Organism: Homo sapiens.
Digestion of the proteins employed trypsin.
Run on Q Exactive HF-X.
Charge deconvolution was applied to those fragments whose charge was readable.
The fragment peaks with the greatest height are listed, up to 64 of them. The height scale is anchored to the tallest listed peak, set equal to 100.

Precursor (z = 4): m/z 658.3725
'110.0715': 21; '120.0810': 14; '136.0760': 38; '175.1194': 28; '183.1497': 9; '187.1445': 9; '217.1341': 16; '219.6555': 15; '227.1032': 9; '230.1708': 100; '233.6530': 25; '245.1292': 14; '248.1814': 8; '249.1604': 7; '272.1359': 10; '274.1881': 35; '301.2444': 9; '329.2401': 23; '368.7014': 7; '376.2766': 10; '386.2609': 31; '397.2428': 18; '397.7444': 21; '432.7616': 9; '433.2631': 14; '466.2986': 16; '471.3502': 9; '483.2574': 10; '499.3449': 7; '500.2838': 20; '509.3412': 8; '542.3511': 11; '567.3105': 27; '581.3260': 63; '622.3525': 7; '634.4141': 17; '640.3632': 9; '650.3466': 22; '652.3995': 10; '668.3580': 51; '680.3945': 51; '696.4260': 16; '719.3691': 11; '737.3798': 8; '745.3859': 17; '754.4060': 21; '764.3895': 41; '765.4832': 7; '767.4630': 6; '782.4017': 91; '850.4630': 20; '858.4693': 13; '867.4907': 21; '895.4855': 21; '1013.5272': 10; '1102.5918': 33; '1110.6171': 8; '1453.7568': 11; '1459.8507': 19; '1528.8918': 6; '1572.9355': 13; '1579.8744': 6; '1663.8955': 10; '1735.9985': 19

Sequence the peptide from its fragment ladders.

The precursor's neutral mass is 2629.461 Da, given m/z 658.3725 and charge 4+.

Stepping through the y ions from the C-terminus, beginning from water plus a proton (19.018):
y1 175.1194: +156.1016 = R
y2 274.1881: +99.0687 = V
y4 500.2838: +226.0957 = a gap that fits E + P (order open)
y? 745.3859: +245.1021 = a gap that fits M + N (order open)
y? 858.4693: +113.0834 = L/I
y? 1102.5918: +244.1225 = a gap that fits F + P, or L/I + M (order open)
y? 1459.8507: +357.2589 = K(+229.16)
y? 1572.9355: +113.0848 = L/I
y? 1735.9985: +163.0630 = Y
Delta (MH+ - last y): 894.47 = residues not identified by this step

Starting from a proton (1.007), the b series reads from the N-terminus:
b1 329.2401: +328.2328 = V with the terminal +229.16
b2 466.2986: +137.0585 = H
b3 581.3260: +115.0274 = D
b4 668.3580: +87.0320 = S
b5 782.4017: +114.0437 = N
b6 895.4855: +113.0838 = L/I
b? 1528.8918: +633.4063 = residues not identified by this step

Partial sequence: [+229.1629]-VHDSNLYLK[+229.1629][244.1225]L[245.1021][226.0957]VR. Mass does not tell L from I, so L stands for either.

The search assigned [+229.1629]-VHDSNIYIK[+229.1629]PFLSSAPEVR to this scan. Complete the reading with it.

The gap of 244.1225 is PF, calculated 244.121.
The gap of 245.1021 is SSA, calculated 245.101.
The gap of 226.0957 is PE, calculated 226.095.
Calculated mass 2629.463 Da; observed 2629.461 Da.

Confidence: 0.99
Labelled peaks:
imm(H)	110.0715
imm(F)	120.0810
imm(Y)	136.0760
y1	175.1194
PF-CO internal	217.1341
PE internal	227.1032
whole tag	230.1708
b2^2+	233.6530
PF internal	245.1292
y2	274.1881
a1	301.2444
b1	329.2401
b2	466.2986
IK[+229.1629] internal	471.3502
y4-NH3	483.2574
y4	500.2838
b3	581.3260
YIK[+229.1629] internal	634.4141
a4	640.3632
b4-H2O	650.3466
b4	668.3580
y7	745.3859
a5	754.4060
b5-H2O	764.3895
b5	782.4017
y8	858.4693
a6	867.4907
b6	895.4855
y10	1102.5918
y11	1459.8507
b9	1528.8918
y12	1572.9355
y13	1735.9985